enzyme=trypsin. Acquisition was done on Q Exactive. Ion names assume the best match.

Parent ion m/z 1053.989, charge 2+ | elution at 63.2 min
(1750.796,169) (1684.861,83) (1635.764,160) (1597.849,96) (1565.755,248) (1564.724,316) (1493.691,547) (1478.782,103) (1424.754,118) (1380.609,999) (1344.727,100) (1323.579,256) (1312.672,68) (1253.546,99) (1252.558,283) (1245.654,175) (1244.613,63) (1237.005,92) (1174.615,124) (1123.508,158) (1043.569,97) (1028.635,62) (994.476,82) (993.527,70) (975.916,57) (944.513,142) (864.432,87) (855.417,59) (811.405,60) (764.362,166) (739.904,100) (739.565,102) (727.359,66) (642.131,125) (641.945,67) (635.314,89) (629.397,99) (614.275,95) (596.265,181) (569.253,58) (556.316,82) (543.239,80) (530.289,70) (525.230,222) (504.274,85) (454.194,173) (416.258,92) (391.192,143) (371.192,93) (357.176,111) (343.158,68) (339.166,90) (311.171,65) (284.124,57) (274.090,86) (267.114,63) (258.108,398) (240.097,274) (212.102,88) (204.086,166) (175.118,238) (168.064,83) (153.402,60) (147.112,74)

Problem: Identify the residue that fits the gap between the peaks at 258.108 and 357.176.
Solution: Delta = 99.068; match: valine (V) (residue mass 99.068).

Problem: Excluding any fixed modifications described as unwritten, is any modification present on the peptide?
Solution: Modifications to report: none.

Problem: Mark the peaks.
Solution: y(1) +R 175.118 | y(3) +TD 391.192 | y(4) +L 504.274 | y(5) +M 635.314 | y(6) +E 764.362 | y(8) +MV 994.476 | y(9) +E 1123.508 | y(10) +E 1252.558 | y(11) +A 1323.579 | y(12) +G 1380.609 | y(13) +L 1493.691 | y(14) +A 1564.724 | y(15) +A 1635.764 | y(16) +D 1750.796 | b(2) +EQ 258.108 | b(3) +V 357.176 | b(5) +DA 543.239 | b(6) +A 614.275 | b(7) +L 727.359 | b(9) +GA 855.417 | b(2)-H2O 240.097 | b(3)-H2O 339.166 | b(4)-H2O 454.194 | b(5)-H2O 525.230 | b(6)-H2O 596.265 | QVD internal 343.158 | DAAL internal 371.192

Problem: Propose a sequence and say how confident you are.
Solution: EQVDAALGAEEMVEMLTDR
P(correct): 99%

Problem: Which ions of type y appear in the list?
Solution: y1, y3, y4, y5, y6, y8, y9, y10, y11, y12, y13, y14, y15 and y16.

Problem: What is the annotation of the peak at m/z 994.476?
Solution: Assignment for m/z 994.476: y(8), i.e. the last 8 residues (MVEMLTDR), charge 1+.

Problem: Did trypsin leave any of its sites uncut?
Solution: Zero missed sites.

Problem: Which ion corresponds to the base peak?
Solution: m/z 1380.609 corresponds to y(12), i.e. the last 12 residues (GAEEMVEMLTDR), charge 1+.